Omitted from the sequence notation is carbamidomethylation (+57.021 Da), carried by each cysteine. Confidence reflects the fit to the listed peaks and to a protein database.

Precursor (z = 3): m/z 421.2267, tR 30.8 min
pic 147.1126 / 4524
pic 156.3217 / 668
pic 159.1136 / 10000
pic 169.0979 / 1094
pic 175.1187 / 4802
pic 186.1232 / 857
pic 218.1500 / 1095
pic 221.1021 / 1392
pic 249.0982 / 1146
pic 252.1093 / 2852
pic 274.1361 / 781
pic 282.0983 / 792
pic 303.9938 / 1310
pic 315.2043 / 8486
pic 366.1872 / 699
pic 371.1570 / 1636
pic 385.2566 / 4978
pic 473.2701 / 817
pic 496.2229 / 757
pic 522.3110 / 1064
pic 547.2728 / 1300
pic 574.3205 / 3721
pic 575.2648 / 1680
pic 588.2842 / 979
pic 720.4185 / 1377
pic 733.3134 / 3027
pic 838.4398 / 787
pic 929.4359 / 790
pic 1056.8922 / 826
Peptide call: SVHNHLTSAPAK - 99%
Formula: C54H88N18O17
Monoisotopic mass: 1260.6575 Da
Error: +0.6 ppm
Explained intensity: 55%
Species: Homo sapiens
Measured neutral mass: 1260.658 Da
Order not shown by the fragments: S1-H5, S8-A9
Peak labels:
- 147.1126: y(1)
- 159.1136: a(2)
- 169.0979: b(2)-H2O
- 218.1500: y(2)
- 252.1093: int HN
- 315.2043: y(3)
- 473.2701: y(5)
- 547.2728: a(5)
- 574.3205: y(6)
- 575.2648: b(5)

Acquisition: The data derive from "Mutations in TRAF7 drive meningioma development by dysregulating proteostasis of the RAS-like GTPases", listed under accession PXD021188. Source species: Homo sapiens. The study asks how loss of the E3 ubiquitin ligase TRAF7, mutated in meningioma, rewires the proteome of primary meningeal cells. These shotgun proteome runs likely compare TRAF7 knockdown (shTRAF7) with GFP control knockdown (shGFP), in triplicate. Tryptic digests of meningeal cells; about 3 µg peptides on an Ultimate 3000 RSLCnano with in-house C18 column and 140 min gradient, coupled to a Q Exactive HF; data-dependent top-16 acquisition, positive mode, HCD. Conditions of this sample: material: primary meningeal cells; extract: tryptic digest, total proteome. The digesting enzyme was trypsin. Which instrument? Q Exactive HF.